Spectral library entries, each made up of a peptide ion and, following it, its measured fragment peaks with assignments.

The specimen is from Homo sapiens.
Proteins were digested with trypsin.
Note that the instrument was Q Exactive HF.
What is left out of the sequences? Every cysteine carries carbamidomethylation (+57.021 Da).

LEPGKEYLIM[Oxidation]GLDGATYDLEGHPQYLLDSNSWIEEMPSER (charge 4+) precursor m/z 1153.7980
(386.13,43)
(391.19,39) = y3
(433.17,43) = M[Oxidation]GLD internal
(471.22,66) = y4-NH3
(488.25,1000) = y4
(575.28,50) = PGKEY internal
(617.31,62)
(619.29,428) = y5
(635.28,53)
(688.37,150) = PGKEYL internal
(748.33,371) = y6
(764.32,49)
(801.45,205)
(802.45,78)
(816.36,43)
(817.40,42) = b7
(829.36,59)
(859.35,47) = y7-H2O
(877.37,900) = y7
(893.36,139)
(930.48,90) = b8
(942.45,37)
(948.48,69)
(990.45,636) = y8
(1005.50,52)
(1006.46,103)
(1043.58,95) = b9
(1044.57,45)
(1053.50,41)
(1089.51,50)
(1176.54,187) = y9
(1190.60,45) = b10
(1192.55,63)
(1194.56,36) = y20^2
(1202.58,38)
(1217.61,37)
(1233.61,64)
(1263.56,131) = y10
(1316.12,42)
(1318.60,37)
(1373.61,39)
(1397.68,37)
(1445.67,43) = y24-H2O^2
(1446.67,64)
(1447.64,37) = y12-NH3
(1453.69,44)
(1455.15,50)
(1460.71,74) = b26^2
(1464.64,76) = y12
(1475.73,51) = b13
(1505.16,46) = y25^2
(1517.24,42) = b27^2
(1569.20,40) = y27^2
(1574.76,52) = b28^2
(1579.66,74) = y13
(1580.68,70)
(1626.71,58) = y28^2
(1673.78,36)
(1675.79,49)
(1692.76,41) = y14
(1710.30,41) = b31-NH3^2
(1711.77,40) = y30^2
(2193.97,63) = y18
(2195.02,95)
Assignment confidence: almost certain